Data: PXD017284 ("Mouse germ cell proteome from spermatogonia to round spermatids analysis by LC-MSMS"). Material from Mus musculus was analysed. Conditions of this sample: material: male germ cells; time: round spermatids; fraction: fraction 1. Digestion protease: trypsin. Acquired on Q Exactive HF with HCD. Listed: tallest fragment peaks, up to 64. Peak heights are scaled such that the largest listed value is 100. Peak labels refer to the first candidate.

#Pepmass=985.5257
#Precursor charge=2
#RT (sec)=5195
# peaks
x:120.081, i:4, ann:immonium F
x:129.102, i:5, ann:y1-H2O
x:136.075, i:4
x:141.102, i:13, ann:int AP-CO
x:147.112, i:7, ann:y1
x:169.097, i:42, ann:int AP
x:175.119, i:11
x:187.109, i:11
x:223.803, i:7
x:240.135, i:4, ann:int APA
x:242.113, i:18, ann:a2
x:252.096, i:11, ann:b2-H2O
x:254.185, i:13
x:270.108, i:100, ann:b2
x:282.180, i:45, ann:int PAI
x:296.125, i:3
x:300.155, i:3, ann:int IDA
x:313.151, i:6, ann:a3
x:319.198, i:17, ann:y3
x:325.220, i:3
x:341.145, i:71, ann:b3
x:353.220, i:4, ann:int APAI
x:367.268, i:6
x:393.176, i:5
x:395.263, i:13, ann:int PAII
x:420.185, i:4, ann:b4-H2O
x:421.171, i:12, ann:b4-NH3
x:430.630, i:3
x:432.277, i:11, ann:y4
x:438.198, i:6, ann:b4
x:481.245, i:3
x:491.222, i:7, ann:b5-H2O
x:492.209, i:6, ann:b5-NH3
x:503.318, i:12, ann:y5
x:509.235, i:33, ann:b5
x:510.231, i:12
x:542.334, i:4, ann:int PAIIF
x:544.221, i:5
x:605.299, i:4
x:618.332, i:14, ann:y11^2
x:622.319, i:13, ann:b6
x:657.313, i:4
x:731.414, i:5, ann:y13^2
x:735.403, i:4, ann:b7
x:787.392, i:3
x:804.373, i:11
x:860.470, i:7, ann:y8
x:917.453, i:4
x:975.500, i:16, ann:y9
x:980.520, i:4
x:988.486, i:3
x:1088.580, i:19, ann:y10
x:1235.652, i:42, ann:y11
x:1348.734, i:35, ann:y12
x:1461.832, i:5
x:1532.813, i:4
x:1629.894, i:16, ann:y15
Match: [+26.0157]-ENAPAIIFIDEIDAIATK
Certainty: 0.85
Runners-up: none of these 0.15
Modified residues: an acetaldehyde adduct on the N-terminus; Share of listed intensity explained: 83%; Species: Mus musculus